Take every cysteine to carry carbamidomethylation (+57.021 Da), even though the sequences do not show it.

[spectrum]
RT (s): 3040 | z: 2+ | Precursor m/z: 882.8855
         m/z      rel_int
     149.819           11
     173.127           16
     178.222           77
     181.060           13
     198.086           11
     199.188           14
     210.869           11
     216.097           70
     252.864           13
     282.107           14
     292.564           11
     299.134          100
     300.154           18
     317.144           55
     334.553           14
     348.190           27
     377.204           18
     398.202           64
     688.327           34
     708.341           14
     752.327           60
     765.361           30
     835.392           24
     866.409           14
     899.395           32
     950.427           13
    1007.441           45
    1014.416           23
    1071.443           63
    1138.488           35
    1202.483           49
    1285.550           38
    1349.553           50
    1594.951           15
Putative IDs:
1. SQTVFMGDFPMM[Oxidation]TEK | 55%
2. SQTVFMGDFPM[Oxidation]MTEK | 40%
Localization is not certain.
Organism: Mycolicibacterium smegmatis
Observed mass: 1763.756 Da
Assignments, assuming the first:
377.204,y3
752.327,y6
899.395,y7
1014.416,y8
1071.443,y9
1202.483,y10
1349.553,y11
216.097,b2
317.144,b3
688.327,y6-CH4SO
835.392,y7-CH4SO
950.427,y8-CH4SO
1007.441,y9-CH4SO
1138.488,y10-CH4SO
1285.550,y11-CH4SO
198.086,b2-H2O
299.134,b3-H2O
398.202,b4-H2O
348.190,int TVF

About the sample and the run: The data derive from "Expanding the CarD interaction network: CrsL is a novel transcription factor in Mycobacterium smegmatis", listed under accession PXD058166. The sample is from Mycolicibacterium smegmatis. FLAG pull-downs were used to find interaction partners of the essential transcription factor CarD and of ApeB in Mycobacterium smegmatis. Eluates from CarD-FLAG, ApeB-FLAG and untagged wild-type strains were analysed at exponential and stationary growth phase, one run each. Sample details: material: cells; genotype: CarD-FLAG; treatment: anhydrotetracycline induction; dose: 1 ng/mL anhydrotetracycline; time: exponential phase (6 h); medium: Middlebrook 7H9 with 0.2% glycerol and 0.05% Tween 80; extract: anti-FLAG immunoprecipitation eluate. Proteins were cut into peptides with trypsin. Precursors were fragmented using HCD; instrument: Orbitrap Fusion Lumos.